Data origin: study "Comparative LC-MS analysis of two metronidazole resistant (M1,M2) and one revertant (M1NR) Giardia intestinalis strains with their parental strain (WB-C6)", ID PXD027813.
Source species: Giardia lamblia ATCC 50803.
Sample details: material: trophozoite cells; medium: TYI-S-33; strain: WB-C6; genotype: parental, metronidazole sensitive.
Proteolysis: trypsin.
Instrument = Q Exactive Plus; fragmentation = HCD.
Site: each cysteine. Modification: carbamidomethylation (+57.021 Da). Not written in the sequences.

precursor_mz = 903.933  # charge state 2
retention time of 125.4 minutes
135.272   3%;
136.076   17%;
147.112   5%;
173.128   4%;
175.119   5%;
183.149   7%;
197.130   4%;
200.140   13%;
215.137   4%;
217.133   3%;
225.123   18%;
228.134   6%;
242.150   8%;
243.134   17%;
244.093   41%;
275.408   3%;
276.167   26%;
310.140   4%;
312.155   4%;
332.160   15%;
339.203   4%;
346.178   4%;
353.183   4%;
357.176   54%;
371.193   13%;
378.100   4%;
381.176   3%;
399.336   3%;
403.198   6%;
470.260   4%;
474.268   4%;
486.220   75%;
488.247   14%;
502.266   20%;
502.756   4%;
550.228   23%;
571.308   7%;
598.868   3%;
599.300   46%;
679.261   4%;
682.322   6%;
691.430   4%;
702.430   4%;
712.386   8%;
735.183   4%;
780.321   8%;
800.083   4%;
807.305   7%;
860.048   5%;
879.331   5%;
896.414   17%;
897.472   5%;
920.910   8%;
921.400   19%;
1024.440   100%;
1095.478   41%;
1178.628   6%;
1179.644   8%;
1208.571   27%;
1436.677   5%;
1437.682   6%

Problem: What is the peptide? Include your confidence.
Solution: (ac)-SIQDILAPFTEGCDAK, confident, 99%

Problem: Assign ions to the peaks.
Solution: 1024.440 is y9, 486.220 is b4, 357.176 is int. IQD, 599.300 is b5, 1095.478 is y10, 244.093 is int. QD, 1208.571 is y11, 550.228 is y5, 225.123 is b2-H2O, 243.134 is b2, 371.193 is b3, 200.140 is y2-H2O, 712.386 is b6, 780.321 is y7, 242.150 is int. IQ, 571.308 is a5, 1437.682 is y13 13C, 1436.677 is y13, 147.112 is y1, 353.183 is b3-H2O, 215.137 is a2, 470.260 is int. IQDI, 346.178 is int. PFT